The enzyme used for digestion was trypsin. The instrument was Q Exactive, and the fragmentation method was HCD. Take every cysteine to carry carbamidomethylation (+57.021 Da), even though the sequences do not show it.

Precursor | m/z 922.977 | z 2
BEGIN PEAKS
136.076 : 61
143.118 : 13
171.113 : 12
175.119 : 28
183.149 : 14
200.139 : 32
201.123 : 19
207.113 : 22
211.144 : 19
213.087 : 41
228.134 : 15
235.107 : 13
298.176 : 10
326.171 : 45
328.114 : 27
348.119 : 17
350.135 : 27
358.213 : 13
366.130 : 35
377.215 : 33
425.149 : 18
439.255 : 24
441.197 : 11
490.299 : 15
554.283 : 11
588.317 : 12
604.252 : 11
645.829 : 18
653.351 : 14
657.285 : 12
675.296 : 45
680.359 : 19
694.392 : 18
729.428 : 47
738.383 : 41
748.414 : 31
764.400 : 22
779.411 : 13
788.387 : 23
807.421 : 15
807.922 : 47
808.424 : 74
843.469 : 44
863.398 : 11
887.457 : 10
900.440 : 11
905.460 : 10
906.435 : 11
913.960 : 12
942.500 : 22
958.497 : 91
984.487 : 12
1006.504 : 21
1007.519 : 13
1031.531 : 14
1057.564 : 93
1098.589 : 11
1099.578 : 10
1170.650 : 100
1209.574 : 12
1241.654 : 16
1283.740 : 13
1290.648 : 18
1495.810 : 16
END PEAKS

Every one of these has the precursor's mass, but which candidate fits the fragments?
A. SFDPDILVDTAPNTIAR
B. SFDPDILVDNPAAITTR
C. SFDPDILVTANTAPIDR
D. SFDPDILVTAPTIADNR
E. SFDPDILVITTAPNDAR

Best fit: B
Matched b and y ions stand at 13 for A, 16 for B, 12 for C, 13 for D and 12 for E.

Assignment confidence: 0.99
Explained peaks: [(1170.650, "y_11"), (1057.564, "y_10"), (958.497, "y_9"), (729.428, "y_7"), (675.296, "b_6"), (326.171, "internal PDI"), (843.469, "y_8"), (213.087, "internal DP"), (377.215, "y_3"), (748.414, "y_14++"), (175.119, "y_1"), (328.114, "internal DPD"), (350.135, "b_3"), (439.255, "internal PDIL"), (788.387, "b_7"), (207.113, "a_2"), (1495.810, "y_14"), (490.299, "y_4"), (653.351, "internal PDILVD"), (235.107, "b_2"), (1283.740, "y_12"), (913.960, "p-H2O++"), (657.285, "b_6-H2O"), (441.197, "internal DPDI"), (887.457, "b_8")]